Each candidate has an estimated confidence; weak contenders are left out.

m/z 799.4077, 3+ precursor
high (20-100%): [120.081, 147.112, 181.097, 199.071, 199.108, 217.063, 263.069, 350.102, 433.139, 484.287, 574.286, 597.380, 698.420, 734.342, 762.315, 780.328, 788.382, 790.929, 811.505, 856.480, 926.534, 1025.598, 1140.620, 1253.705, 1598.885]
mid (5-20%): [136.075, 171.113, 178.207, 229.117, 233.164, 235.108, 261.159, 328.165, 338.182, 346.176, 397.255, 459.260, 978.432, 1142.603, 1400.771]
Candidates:
1. M[+15.9949]DSTSFLPTFLDVDLTISHIK, firm
Precursor error: +1.3 ppm | Cleavages seen: 15 of 20 | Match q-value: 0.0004 | Neutral mass: 2395.201 Da
Annotated peaks: 147.112: y_1 | 397.255: y_3 | 484.287: y_4 | 597.380: y_5 | 698.420: y_6 | 811.505: y_7 | 926.534: y_8 | 1025.598: y_9 | 1140.620: y_10 | 1253.705: y_11 | 1400.771: y_12 | 1598.885: y_14 | 856.480: y_15²⁺ | 263.069: b_2 | 350.102: b_3 | 790.929: y_14-H2O²⁺ | 199.071: b_2-CH4SO | 433.139: b_4-H2O | 734.342: b_7-CH4SO | 780.328: b_7-H2O | 978.432: b_9-H2O | 171.113: internal PT-CO | 181.097: internal PT-H2O | 199.108: internal PT | 229.117: internal LD | 233.164: internal FL-CO | 235.108: internal SF | 261.159: internal FL | 328.165: internal PTF-H2O | 338.182: internal ISH | 346.176: internal PTF | 459.260: internal FLPT | 574.286: internal PTFLD | 120.081: immonium F

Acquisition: Sample conditions: run type: standard; material: synthetic tryptic peptide pool. MS2 spectra: HCD, acquired on Orbitrap Fusion ETD. Origin: chemical peptide synthesis.